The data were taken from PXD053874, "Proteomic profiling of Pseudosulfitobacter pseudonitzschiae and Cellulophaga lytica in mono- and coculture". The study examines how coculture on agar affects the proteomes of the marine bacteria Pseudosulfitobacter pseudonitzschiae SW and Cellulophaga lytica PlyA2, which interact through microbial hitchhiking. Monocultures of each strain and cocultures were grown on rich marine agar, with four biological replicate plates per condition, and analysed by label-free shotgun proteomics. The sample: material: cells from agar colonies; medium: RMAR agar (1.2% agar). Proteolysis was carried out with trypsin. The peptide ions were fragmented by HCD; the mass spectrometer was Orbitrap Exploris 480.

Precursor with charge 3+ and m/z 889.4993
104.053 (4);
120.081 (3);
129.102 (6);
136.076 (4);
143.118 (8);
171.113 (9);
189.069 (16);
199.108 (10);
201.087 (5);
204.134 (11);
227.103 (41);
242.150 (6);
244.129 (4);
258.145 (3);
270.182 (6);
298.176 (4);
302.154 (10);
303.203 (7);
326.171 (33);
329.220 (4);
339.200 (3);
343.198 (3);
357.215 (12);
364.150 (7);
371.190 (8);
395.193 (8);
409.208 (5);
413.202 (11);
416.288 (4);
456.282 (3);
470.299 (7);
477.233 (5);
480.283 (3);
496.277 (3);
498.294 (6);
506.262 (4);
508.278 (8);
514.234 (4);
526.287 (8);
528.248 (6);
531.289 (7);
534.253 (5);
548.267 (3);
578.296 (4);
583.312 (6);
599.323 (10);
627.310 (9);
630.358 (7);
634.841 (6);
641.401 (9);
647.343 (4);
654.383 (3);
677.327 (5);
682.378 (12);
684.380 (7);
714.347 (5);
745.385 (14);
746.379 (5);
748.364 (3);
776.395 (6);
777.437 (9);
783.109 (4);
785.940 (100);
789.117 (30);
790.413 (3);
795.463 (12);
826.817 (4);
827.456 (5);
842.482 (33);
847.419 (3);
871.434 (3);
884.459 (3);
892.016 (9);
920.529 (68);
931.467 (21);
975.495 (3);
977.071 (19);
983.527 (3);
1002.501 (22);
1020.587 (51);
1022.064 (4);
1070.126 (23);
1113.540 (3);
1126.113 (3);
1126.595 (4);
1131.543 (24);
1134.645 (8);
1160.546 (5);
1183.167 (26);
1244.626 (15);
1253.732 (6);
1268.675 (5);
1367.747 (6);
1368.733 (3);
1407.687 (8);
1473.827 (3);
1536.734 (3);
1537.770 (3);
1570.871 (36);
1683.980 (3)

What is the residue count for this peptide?
Length: 26 residues.

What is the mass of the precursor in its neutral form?
Take the m/z, subtract 1.00728, multiply what remains by 3, and you get 2665.476 Da.

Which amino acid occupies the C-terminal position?
It is lysine (K).

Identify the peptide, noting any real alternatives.
1. MGLPEVSLGVIPGYGGTQRLPQLVGK (confidence 99%)

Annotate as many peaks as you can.
204.13: y2 +GK | 303.20: y3 +V | 416.29: y4 +L | 641.40: y6 +PQ | 1253.73: y12 | 1473.83: y14 +GY | 1570.87: y15 +P | 785.94: y15++ | 842.48: y16++ +I | 892.02: y17++ +V | 920.53: y18++ +G | 977.07: y19++ +L | 1020.59: y20++ +S | 1070.13: y21++ +V | 1134.65: y22++ +E | 1183.17: y23++ +P | 789.12: y23+++ | 189.07: b2 +MG | 302.15: b3 +L | 528.25: b5 +PE | 627.31: b6 +V | 714.35: b7 +S | 884.46: b9 +LG | 983.53: b10 +V | 1126.11: b22++ | 129.10: y1-H2O | 599.32: a6 | 199.11: internal-PE-CO | 227.10: internal-PE | 258.15: internal-SLG | 270.18: internal-LGV | 326.17: internal-PEV | 339.20: internal-LPQ | 357.22: internal-VSLG | 413.20: internal-PEVS | 526.29: internal-PEVSL | 583.31: internal-PEVSLG | 104.05: immonium M | 136.08: immonium Y
Looks chimeric with: AVAEYLEAWDVNREI [z=2] - 171.11: b2 | 242.15: b3 | 531.29: y4 | 534.25: b5 | 630.36: y5 | 647.34: b6 | 745.39: y6 | 847.42: b8 | 931.47: y7 | 1002.50: y8 | 1131.54: y9 | 1244.63: y10 | 1407.69: y11 | 1536.73: y12